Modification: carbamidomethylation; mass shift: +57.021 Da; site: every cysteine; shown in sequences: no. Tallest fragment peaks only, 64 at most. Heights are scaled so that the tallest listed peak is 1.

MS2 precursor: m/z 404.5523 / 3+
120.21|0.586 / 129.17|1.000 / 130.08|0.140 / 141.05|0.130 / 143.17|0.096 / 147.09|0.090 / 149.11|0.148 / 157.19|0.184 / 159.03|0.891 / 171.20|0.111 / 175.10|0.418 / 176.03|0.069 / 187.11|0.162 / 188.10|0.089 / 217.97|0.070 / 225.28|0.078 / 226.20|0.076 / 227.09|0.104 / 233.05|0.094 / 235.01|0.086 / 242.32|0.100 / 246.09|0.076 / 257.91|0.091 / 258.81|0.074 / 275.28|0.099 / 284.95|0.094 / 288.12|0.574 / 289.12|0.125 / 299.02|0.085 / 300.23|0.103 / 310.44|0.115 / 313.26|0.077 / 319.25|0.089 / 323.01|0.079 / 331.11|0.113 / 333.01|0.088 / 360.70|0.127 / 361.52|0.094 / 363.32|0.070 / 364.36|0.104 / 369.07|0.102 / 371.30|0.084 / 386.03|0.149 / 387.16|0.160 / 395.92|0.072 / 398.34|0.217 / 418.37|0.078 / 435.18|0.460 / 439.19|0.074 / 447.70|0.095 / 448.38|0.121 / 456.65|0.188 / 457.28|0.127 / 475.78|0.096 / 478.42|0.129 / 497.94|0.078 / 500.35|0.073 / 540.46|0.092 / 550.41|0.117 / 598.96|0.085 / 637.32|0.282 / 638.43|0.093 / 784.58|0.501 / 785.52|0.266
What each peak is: 120.21 is imm. F | 157.19 is y1-H2O | 159.03 is a2 | 175.10 is y1 | 187.11 is b2 | 288.12 is y2 or b5 2+ | 300.23 is b3 | 319.25 is y5 2+ | 418.37 is y3-NH3 | 435.18 is y3 | 456.65 is y7 2+ | 550.41 is y4 | 637.32 is y5 | 638.43 is y5 isotope | 784.58 is y6 | 785.52 is y6 isotope
Best candidate: DAIKFSDFIR
How sure: very high, 99%
Formula: C56H86N14O16; Theoretical neutral mass: 1210.6346 Da; Intensity explained: 47%; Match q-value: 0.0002; Neutral mass: 1210.635 Da; Residues the ladder does not order: D1-A2, F8-I9

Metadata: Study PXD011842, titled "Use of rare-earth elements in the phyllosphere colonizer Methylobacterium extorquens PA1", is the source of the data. The sample originates from Methylorubrum extorquens PA1. Cells lysed in 8 M urea by sonication, reduced with TCEP, alkylated with iodoacetamide, trypsin-digested, C18-desalted; nanoLC on a 50 cm EASY-Spray C18 column, Orbitrap Fusion DDA top-speed with HCD and ion-trap MS2. Experimental condition: strain: PA1; material: bacterial cells; setting: in planta (Arabidopsis thaliana phyllosphere). Proteolysis was carried out with trypsin. The fragmentation method was HCD, and the measurements were made on Orbitrap Fusion. The fragment scans are low resolution (about ±0.5 m/z).